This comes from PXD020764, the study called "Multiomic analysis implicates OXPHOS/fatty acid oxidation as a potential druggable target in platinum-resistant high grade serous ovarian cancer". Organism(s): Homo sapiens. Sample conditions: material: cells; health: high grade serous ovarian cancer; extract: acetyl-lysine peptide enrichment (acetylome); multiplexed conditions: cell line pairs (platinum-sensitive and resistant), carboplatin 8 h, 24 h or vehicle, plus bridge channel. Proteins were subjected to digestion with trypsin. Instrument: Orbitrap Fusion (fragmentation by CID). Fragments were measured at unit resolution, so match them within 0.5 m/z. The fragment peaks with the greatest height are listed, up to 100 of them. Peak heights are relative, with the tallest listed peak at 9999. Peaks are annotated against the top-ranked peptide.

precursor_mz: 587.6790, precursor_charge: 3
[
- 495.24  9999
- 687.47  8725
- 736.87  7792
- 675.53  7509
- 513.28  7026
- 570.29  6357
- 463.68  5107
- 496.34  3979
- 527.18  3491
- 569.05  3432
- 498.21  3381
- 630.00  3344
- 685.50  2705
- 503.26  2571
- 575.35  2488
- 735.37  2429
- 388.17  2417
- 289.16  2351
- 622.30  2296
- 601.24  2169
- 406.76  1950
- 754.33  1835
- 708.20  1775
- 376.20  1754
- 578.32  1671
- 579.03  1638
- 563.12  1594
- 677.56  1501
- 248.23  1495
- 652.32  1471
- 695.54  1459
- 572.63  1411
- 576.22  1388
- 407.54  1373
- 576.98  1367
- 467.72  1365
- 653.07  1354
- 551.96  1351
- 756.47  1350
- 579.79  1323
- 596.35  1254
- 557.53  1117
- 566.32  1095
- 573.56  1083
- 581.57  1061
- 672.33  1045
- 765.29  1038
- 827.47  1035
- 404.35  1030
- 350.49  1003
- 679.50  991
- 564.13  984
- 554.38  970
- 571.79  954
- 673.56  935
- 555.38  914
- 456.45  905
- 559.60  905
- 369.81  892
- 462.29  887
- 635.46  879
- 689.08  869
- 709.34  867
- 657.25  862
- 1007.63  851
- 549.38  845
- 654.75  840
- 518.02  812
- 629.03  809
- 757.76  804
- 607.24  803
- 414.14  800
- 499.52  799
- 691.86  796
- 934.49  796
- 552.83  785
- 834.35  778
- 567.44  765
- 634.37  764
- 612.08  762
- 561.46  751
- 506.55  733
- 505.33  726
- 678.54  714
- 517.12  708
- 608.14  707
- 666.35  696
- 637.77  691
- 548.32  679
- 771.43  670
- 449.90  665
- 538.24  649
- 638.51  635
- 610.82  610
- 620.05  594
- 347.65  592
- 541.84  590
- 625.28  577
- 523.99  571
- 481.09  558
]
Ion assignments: {"b10^2": 687.47, "b11^2": 736.87, "b3": 570.29, "y9^2": 503.26, "y4": 388.17, "y3": 289.16, "y6": 601.24, "y8^2": 467.72, "b5": 756.47, "y11^2": 596.35, "b6": 827.47, "b4": 657.25, "y8": 934.49, "b9^2": 637.77, "y7": 771.43}
Ranking: {"(tmt)-NLLSVAYK(ac)NVVGGR": "very strong, 99%"}
PTMs: a TMT 6/10/11-plex tag on the N-terminus and acetylation on K8
Mass error: +0.2 ppm
Bonds covered: 9 of 13
From protein: 14-3-3 protein theta (YWHAQ, P27348)
Organism: Homo sapiens
Order not shown by the fragments: N1-L3, G12-R14